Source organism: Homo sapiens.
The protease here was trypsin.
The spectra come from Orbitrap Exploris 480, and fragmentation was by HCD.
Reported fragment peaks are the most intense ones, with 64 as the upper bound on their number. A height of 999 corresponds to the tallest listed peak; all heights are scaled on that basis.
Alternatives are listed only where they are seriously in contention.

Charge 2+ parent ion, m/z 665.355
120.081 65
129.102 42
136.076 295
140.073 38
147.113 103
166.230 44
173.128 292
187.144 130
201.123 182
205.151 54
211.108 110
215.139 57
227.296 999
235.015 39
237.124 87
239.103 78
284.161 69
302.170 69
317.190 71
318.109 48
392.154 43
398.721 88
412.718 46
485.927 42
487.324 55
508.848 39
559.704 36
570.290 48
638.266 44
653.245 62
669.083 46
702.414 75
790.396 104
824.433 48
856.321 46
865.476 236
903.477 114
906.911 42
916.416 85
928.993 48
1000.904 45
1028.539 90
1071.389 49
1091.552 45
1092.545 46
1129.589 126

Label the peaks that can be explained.
y(1) +K (147.113) | y(4) +LQV (487.324) | y(6) +TN (702.414) | y(7) +Y (865.476) | y(8) +Y (1028.539) | y(9) +T (1129.589) | b(2) +SL (201.123) | b(3) +T (302.170) | y(1)-H2O (129.102) | b(3)-H2O (284.161) | a(2) (173.128) | imm. Y (136.076)

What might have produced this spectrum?
SLTYYTNLQVK - high, 99%

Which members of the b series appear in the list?
b2 and b3.

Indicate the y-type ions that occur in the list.
y1, y4, y6, y7, y8 and y9.